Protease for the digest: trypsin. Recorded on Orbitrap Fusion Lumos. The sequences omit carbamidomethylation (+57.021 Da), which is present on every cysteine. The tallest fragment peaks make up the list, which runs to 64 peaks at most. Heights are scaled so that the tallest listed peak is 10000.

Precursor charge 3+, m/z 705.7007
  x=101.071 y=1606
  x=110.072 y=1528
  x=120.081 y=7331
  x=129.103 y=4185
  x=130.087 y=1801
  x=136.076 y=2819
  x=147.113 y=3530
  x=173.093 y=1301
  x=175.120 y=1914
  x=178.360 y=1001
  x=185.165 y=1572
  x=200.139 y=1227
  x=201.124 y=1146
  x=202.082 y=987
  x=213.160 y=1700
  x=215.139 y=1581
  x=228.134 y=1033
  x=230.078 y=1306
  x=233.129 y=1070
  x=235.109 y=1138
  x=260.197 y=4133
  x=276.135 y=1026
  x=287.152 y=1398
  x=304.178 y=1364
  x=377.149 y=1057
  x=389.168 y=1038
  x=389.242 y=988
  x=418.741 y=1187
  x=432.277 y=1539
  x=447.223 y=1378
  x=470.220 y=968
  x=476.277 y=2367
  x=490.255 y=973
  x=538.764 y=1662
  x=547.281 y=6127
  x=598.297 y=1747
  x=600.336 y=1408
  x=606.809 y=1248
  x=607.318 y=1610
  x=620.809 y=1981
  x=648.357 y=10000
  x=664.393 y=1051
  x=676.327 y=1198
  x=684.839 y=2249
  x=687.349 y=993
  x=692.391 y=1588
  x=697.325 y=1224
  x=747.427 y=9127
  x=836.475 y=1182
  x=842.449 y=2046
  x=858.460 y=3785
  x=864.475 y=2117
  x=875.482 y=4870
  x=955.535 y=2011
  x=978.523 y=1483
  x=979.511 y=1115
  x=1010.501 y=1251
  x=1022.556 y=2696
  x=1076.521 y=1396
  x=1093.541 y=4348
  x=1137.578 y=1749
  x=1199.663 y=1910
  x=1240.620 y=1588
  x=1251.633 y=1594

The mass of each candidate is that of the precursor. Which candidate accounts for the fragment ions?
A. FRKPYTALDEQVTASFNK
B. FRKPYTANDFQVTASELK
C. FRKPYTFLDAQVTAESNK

Choice B (FRKPYTANDFQVTASELK). Totals of matched b and y ions: 6 for A, 20 for B and 4 for C.

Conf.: confident
Peak labels: 101.071 (Q immonium) | 120.081 (F immonium) | 129.103 (y1-H2O+) | 130.087 (y1-NH3+) | 136.076 (Y immonium) | 147.113 (y1+) | 173.093 (internal TA) | 200.139 (internal QV-CO) | 201.124 (internal VT) | 202.082 (internal ND-CO) | 228.134 (internal QV) | 230.078 (internal ND) | 260.197 (y2+) | 276.135 (internal FQ) | 287.152 (b2-NH3+) | 304.178 (b2+) | 377.149 (internal NDF) | 389.168 (internal TASE) | 389.242 (y3+) | 432.277 (b3+) | 476.277 (y4+) | 538.764 (b9-NH3++) | 547.281 (b9++) | 620.809 (b10++) | 648.357 (y6+) | 664.393 (a5+) | 676.327 (b11-NH3++) | 684.839 (b11++) | 692.391 (b5+) | 747.427 (y7+) | 836.475 (a7+) | 858.460 (y8-NH3+) | 864.475 (b7+) | 875.482 (y8+) | 978.523 (b8+) | 1022.556 (y9+) | 1076.521 (b9-NH3+) | 1093.541 (b9+) | 1137.578 (y10+) | 1240.620 (b10+) | 1251.633 (y11+)